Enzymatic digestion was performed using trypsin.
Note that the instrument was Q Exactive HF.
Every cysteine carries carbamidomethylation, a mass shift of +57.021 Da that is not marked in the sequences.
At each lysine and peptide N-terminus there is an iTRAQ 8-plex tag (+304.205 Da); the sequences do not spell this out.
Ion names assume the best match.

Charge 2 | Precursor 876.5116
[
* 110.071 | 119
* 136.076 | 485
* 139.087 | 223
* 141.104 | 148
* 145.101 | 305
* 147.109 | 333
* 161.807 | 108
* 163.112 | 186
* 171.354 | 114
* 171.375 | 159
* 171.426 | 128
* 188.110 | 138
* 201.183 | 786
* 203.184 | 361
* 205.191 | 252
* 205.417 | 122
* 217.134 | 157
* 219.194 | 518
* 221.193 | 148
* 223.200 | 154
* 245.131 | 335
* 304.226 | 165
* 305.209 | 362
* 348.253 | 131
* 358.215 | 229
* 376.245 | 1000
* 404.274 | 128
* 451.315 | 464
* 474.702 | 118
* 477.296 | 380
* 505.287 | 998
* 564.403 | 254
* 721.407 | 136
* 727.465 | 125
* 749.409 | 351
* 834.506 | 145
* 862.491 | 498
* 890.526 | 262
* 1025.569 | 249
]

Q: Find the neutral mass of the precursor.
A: The value is 1751.009 Da, the product of (m/z − 1.00728) and 2.

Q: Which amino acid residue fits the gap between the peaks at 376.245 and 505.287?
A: A gap of 129.042 fits glutamate (E), residue mass 129.043.

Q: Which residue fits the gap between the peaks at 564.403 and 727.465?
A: Gap 163.062: tyrosine (Y), residue mass 163.063.

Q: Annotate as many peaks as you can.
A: imm. Y at 136.076 | whole tag at 305.209 | a1+ at 348.253 | b1+ at 376.245 | y1+ at 451.315 | a2+ at 477.296 | b2+ at 505.287 | y2+ at 564.403 | y3+ at 727.465 | b4+ at 749.409 | b5+ at 862.491 | y4+ at 890.526 | b6+ at 1025.569

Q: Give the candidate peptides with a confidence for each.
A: AEPFIYYLK
Estimated confidence: very strong, 99%

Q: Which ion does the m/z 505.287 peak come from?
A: The annotation at m/z 505.287 is b2+, which stands for the first 2 residues (AE), charge 1+.

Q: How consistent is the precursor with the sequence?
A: Referenced to the computed m/z of 876.5132, the error is -1.9 ppm.